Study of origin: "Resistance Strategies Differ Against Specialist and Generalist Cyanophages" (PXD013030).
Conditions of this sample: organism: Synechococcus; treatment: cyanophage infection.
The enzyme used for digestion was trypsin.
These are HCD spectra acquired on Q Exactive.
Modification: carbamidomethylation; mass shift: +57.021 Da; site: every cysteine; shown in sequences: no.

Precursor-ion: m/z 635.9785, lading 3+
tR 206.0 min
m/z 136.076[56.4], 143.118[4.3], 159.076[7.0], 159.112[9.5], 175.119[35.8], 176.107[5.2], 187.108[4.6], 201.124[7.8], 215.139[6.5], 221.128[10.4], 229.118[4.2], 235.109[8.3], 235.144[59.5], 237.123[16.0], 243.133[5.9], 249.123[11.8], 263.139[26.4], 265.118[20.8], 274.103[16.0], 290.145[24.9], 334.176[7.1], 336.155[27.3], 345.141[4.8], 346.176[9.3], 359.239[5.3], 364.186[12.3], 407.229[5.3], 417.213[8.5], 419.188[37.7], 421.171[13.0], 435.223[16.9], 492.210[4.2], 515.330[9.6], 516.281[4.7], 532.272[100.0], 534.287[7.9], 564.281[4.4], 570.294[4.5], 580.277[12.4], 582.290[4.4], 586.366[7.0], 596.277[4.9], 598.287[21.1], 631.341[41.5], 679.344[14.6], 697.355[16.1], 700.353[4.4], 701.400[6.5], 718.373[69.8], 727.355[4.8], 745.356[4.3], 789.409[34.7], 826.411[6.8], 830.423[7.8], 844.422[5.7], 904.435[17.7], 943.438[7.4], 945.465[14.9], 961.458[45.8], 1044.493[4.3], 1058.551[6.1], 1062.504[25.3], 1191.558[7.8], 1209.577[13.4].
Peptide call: YVTYAVFTGDASVLEDR
Conf.: high, 98%
Error: -1.0 ppm | Matched intensity: 89% | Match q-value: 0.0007 | Measured neutral mass: 1904.914 Da
Annotation:
m/z 136.076: imm(Y)
m/z 159.076: int. TG
m/z 159.112: int. SV-CO
m/z 175.119: y1+
m/z 187.108: int. SV
m/z 201.124: int. VT
m/z 215.139: int. LE-CO
m/z 221.128: int. FT-CO
m/z 235.109: int. YA
m/z 235.144: a2+
m/z 237.123: int. TY-CO
m/z 243.133: int. LE
m/z 249.123: int. FT
m/z 263.139: b2+
m/z 265.118: int. TY
m/z 274.103: int. TGD
m/z 290.145: y2+
m/z 334.176: int. YAV
m/z 336.155: int. TYA
m/z 345.141: int. TGDA
m/z 346.176: b3-H2O+
m/z 364.186: b3+
m/z 419.188: y3+
m/z 421.171: int. FTGD
m/z 435.223: int. VTYA
m/z 532.272: y4+
m/z 570.294: a5+
m/z 580.277: b5-H2O+
m/z 598.287: b5+
m/z 631.341: y5+
m/z 679.344: b6-H2O+
m/z 697.355: b6+
m/z 718.373: y6+
m/z 789.409: y7+
m/z 826.411: b7-H2O+
m/z 844.422: b7+
m/z 904.435: y8+
m/z 943.438: y9-H2O+
m/z 945.465: b8+
m/z 961.458: y9+
m/z 1044.493: y10-H2O+
m/z 1062.504: y10+
m/z 1191.558: y11-H2O+
m/z 1209.577: y11+